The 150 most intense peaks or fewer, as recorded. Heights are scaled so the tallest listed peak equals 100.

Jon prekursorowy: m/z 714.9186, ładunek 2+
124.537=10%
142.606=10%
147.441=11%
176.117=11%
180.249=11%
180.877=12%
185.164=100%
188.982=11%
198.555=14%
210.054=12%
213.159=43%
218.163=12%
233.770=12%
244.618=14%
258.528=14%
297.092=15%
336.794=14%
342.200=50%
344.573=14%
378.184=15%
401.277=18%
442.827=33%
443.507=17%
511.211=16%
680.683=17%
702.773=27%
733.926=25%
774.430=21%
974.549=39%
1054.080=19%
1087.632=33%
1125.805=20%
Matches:
  VIELSLDGLALTGK - 90%
Mods: none
Chemical formula: C64H113N15O21
Precursor mass error: -0.6 ppm
Intensity explained: 41%
Precursor neutral mass: 1427.823 Da
Interpreted peaks: 185.164 -> a2; 342.200 -> b3; 213.159 -> b2; 974.549 -> y10; 1087.632 -> y11; 774.430 -> y8

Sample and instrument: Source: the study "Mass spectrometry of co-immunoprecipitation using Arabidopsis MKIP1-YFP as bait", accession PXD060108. Sample source (organism): Arabidopsis thaliana. Sample conditions: strain: Col-0; extract: anti-YFP co-immunoprecipitate. Peptides were generated by digestion with trypsin. MS/MS acquired on Q Exactive. Note that fragments of known charge are reported as if singly charged.